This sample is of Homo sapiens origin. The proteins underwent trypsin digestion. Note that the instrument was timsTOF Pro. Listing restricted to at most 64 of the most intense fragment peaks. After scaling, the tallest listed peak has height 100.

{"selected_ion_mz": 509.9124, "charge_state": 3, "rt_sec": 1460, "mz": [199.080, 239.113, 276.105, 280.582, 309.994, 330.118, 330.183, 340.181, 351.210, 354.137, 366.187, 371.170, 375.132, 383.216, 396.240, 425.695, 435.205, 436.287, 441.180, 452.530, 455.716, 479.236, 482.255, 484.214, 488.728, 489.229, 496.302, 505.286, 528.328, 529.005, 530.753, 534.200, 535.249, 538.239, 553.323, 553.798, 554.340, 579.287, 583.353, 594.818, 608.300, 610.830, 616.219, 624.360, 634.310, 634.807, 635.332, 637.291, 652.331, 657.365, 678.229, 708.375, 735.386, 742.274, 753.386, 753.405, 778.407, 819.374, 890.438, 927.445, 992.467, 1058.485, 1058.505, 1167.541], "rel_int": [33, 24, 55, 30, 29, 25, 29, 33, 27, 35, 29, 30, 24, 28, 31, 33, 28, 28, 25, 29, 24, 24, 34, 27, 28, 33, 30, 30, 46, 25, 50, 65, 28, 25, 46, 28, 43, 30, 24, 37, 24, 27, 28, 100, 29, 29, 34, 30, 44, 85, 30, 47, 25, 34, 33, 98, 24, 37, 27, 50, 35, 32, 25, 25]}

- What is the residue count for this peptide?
  13 amino acid residues.

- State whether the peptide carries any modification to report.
  Yes - propionamide on C6.

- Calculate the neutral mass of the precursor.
  Computed: 1526.715 Da. Method: (m/z − 1.00728) × 3.

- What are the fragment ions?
  624.36 (y6), 753.41 (y7), 927.45 (y8), 553.32 (y5), 354.14 (b3-NH3), 1058.49 (y9), 496.30 (y4), 371.17 (b3), 579.29 (y10^2), 366.19 (y3-NH3), 634.81 (y11-NH3^2), 634.31 (y11-H2O^2), 383.22 (y3), 735.39 (y7-H2O), 375.13 (internal-C(pam)EA), 455.72 (y8-NH3^2)

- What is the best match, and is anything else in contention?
  NQQVMC(pam)EAGLHAR
Probability correct: 99%

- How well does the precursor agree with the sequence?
  Theoretical m/z = 509.9100, thus error = +4.7 ppm.

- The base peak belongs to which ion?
  m/z 624.360 = y6; the last 6 residues (AGLHAR), charge 1+.

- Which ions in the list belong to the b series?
  b3.